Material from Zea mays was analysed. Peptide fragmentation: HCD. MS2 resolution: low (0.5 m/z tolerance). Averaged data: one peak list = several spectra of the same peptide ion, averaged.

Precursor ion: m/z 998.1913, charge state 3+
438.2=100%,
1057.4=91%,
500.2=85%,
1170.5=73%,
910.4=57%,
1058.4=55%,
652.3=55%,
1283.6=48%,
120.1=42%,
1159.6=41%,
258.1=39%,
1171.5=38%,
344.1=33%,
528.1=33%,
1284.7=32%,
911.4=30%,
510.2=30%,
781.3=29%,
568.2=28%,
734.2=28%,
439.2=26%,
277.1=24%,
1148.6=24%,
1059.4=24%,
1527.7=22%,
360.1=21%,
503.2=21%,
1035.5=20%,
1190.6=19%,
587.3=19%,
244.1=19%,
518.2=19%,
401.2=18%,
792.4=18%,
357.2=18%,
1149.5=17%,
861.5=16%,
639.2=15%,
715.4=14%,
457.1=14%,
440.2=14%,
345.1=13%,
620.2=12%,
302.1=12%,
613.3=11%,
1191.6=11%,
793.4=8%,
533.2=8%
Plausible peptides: {"ELLFTAPGVFDYLSGVILFEETLYQK": "strong, 90%"}
Modifications: none; Calculated monoisotopic mass: 2991.5521 Da; Explained intensity: 58%; Bond coverage: 11 of 25; Residues whose order the peaks leave open: E1-F4, T5-A6, P7-D11, Y12-L13, S14-V16, T22-L23, Y24-K26
Ions assigned:
m/z 438.2: y3
m/z 652.3: y5
m/z 781.3: y6
m/z 910.4: y7
m/z 1057.4: y8
m/z 1170.5: y9
m/z 1283.6: y10
m/z 1159.6: y20 2+
m/z 503.2: b4
m/z 1190.6: b11
m/z 734.2: b13 2+
m/z 258.1: y2-NH3
m/z 533.2: y4-H2O
m/z 120.1: immonium F
m/z 439.2: y3 M+1
m/z 911.4: y7 M+1
m/z 1058.4: y8 M+1
m/z 1171.5: y9 M+1
m/z 1191.6: b11 M+1
m/z 1284.7: y10 M+1